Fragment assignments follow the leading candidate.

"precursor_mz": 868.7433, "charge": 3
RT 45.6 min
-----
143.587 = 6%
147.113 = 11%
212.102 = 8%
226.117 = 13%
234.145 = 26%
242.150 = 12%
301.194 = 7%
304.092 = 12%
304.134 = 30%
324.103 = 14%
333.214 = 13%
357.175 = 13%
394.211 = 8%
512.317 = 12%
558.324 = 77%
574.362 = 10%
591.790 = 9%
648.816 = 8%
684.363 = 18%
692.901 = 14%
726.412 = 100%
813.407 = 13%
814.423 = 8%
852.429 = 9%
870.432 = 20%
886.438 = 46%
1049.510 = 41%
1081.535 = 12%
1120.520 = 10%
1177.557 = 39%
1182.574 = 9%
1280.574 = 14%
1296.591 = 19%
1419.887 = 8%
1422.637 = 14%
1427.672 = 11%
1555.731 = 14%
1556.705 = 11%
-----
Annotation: [(147.11, "y1+ +K"), (234.15, "y2+ +S"), (333.21, "y3+ +V"), (558.32, "y5+ +PQ"), (726.41, "y7+ +PA"), (886.44, "y8+ +C(+57.02)"), (1049.51, "y9+ +Y"), (1177.56, "y11+ +GA"), (1422.64, "y14+ +GGM"), (512.32, "b4+"), (684.36, "b6+ +GD"), (813.41, "b7+ +E"), (870.43, "b8+ +G"), (1081.54, "b10+ +PN"), (1182.57, "b11+ +T"), (591.79, "b11++"), (648.82, "b13++ +GG"), (1427.67, "b14+ +M"), (1555.73, "b16+ +GA"), (852.43, "b8-H2O+"), (212.10, "int(PN)"), (226.12, "int(PQ)"), (324.10, "int(YC(+57.02))"), (394.21, "int(PAPQ)")]
Top candidate: RLLEGDEGPNTGGMGAYC(+57.02)PAPQVSK (99%)
Mods: carbamidomethylation on C18; Elemental formula: C109H174N32O38S2; Share of listed intensity explained: 76%; Bond coverage: 15 of 24; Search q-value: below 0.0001; From protein: Trifunctional purine biosynthetic protein adenosine-3 (GART, Q59A32); Protein positions: 220-244; Species: Bos taurus

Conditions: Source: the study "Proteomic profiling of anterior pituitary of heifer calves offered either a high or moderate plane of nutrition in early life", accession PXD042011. The specimen is from Bos taurus. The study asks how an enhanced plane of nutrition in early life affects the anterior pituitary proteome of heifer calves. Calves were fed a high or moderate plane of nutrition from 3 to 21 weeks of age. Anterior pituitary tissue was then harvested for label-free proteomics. Sample details: material: anterior pituitary; treatment: high plane of nutrition; time: 21 weeks of age. Proteins were proteolysed with trypsin. Fragmentation was carried out by HCD, with Q Exactive HF as the instrument.